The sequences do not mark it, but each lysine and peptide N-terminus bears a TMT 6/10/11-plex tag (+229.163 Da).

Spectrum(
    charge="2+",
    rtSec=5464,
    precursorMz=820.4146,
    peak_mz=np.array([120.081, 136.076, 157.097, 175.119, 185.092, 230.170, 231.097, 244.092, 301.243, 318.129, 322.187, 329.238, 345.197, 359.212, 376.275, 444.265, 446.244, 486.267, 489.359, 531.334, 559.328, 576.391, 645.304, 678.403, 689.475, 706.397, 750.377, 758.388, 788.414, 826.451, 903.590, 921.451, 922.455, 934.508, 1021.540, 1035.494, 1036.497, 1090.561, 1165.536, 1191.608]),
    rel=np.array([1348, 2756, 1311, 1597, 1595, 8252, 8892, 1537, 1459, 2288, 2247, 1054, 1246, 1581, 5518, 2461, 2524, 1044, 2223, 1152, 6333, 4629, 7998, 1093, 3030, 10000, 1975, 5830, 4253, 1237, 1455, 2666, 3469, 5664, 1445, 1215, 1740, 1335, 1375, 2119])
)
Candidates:
- VDLM(+15.99)ADEGIEFR, probability 90%
Mods: oxidation on M4
Elemental formula: C68[13C]4H115N16[15N]O24S
Calculated mass: 1638.8126 Da
Precursor mass error: +1.2 ppm
Backbone bonds with an ion: 5 of 11
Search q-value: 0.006
Measured neutral mass: 1638.815 Da
Peak assignments:
| m/z | ion |
|---|---|
| 230.170 | cleaved tag |
| 788.414 | precursor-CH4SO++ |
| 444.265 | b2 |
| 322.187 | y2 |
| 750.377 | y6 |
| 175.119 | y1 |
| 301.243 | a1 |
| 120.081 | imm(F) |
| 826.451 | b6-CH4SO |
| 329.238 | b1 |
Probable co-eluting peptide: EGNDLYNEM(+15.99)IEGGVISLK (3+, m/z 819.10): y1 376.275, y2 489.359, y3 576.391, b4 645.304, y4 689.475, b5 758.388, b6 921.451, b7 1035.494

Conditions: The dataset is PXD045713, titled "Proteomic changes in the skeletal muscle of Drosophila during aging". The sample material stems from Drosophila melanogaster. Thoraces (50 per sample) homogenised in 8 M urea, LysC/trypsin digestion, TMT 10-plex labelling, pooled, basic pH reverse-phase fractionation, acidic pH C18 nanoLC-MS/MS on Orbitrap Fusion, data-dependent HCD. Recorded for this sample: run type: fraction series; strain: w1118; material: thorax (skeletal muscle), male; mixed conditions: age 1 week and 8 weeks; fraction: 9. The digesting enzyme was trypsin. Data were collected with HCD fragmentation on Orbitrap Fusion.